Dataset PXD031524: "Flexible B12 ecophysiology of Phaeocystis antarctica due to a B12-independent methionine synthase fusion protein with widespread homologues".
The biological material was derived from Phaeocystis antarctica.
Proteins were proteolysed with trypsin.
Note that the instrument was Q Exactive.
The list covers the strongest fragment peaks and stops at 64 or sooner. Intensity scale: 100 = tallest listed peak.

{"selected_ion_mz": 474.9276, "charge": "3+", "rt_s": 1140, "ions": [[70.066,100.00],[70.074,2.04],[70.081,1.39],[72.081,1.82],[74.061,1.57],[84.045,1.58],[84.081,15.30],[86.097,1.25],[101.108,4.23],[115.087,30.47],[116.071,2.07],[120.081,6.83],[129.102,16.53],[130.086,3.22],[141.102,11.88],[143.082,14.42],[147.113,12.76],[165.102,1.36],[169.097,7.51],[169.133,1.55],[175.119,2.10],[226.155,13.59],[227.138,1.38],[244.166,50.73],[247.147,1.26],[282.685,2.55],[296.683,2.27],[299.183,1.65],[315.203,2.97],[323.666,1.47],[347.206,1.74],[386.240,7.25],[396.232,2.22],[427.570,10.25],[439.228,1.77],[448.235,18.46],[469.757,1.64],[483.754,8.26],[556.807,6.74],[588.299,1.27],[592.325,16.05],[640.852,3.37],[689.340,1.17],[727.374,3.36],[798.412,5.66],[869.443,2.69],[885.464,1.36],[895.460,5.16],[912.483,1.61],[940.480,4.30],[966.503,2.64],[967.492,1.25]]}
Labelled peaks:
y1	147.113
y1++	74.061
y2	244.166
y3	315.203
y4	386.240
y6	588.299
y9	885.464
y11++	556.807
y12++	592.325
y13++	640.852
y13+++	427.570
b2	143.082
y1-H2O	129.102
y1-NH3	130.086
y2-H2O	226.155
y2-NH3	227.138
a2	115.087
int. AP-CO	141.102
int. AP	169.097
int. AAR	299.183
int. PAAR	396.232
imm. P	70.066
imm. V	72.081
imm. K-NH3	84.081
imm. K	101.108
Rank 1: AAPAARPVTSDAAPK
P(correct): 0.99
Mods: none; Calculated monoisotopic mass: 1421.7627 Da; Explained intensity: 79%; Cleavages seen: 9 of 14; Residues whose order the peaks leave open: A5-R6, P7-T9, S10-D11